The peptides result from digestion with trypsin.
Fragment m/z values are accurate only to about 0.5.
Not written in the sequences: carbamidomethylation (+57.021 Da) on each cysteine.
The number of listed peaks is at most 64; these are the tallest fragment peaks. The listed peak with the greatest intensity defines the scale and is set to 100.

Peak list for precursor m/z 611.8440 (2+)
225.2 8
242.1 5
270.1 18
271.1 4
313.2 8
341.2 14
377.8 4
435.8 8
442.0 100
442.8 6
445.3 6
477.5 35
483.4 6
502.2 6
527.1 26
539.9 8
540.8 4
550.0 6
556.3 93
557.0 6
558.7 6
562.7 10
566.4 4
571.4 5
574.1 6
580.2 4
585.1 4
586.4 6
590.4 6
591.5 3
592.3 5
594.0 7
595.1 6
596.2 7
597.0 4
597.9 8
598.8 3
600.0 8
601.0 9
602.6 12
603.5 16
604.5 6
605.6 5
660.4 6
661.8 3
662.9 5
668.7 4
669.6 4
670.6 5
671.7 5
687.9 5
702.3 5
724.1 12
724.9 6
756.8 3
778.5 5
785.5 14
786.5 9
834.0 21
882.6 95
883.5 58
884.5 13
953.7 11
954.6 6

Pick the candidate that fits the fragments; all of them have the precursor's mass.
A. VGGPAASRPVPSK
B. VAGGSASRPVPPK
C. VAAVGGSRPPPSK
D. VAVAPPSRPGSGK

The answer is VAVAPPSRPGSGK, option D. Matches (b and y ions) = 3 for A, 6 for B, 6 for C and 12 for D.

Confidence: 99%
Interpreted peaks: 242.1 [a3]; 270.1 [b3]; 313.2 [a4]; 341.2 [b4]; 442.0 [y9^2]; 445.3 [y5]; 477.5 [y10^2]; 527.1 [y11^2]; 562.7 [y12^2]; 778.5 [b8]; 785.5 [y8]; 786.5 [y8 iso1]; 882.6 [y9]; 883.5 [y9 iso1]; 953.7 [y10]; 954.6 [y10 iso1]